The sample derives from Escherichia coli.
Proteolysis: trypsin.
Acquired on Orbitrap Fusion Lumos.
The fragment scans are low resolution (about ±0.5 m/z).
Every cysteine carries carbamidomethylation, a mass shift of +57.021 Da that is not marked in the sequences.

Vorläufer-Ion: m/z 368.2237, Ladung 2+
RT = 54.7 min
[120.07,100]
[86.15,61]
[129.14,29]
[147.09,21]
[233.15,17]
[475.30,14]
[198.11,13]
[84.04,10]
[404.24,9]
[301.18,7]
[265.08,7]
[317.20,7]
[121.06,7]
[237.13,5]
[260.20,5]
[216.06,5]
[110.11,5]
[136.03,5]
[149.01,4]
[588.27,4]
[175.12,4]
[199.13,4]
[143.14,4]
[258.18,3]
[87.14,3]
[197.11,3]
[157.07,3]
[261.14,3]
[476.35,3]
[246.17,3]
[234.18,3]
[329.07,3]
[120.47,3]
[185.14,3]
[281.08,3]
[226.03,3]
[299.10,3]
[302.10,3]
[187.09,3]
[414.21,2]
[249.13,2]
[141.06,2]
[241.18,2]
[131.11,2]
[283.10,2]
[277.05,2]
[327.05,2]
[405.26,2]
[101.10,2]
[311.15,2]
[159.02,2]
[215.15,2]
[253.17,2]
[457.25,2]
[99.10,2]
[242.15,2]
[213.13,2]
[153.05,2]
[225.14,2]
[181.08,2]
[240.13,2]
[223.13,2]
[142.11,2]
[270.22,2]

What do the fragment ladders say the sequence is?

Precursor record: m/z 368.2237 | charge 2+ | neutral mass 734.433 Da.

y ladder, read from the C-terminal end, beginning with water plus a proton (19.018):
y1 147.09: +128.07 = K/Q
y2 260.20: +113.11 = L/I
y3 317.20: +57.00 = G
y4 404.24: +87.04 = S
y5 475.30: +71.06 = A
y6 588.27: +112.97 = L/I
Whole peptide (MH+) minus the last y ion: 147.17 = F

The match is the peptide FLASGLK. Its calculated mass is 734.433 Da. The mass differences alone cannot distinguish L from I or K from Q.

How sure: very strong
Fragment matches: imm. L/I (86.15), y1-H2O (129.14), y1 (147.09), a2 (233.15), y2 (260.20), y3 (317.20), y4 (404.24), y4 isotope (405.26), y5 (475.30), y6 (588.27)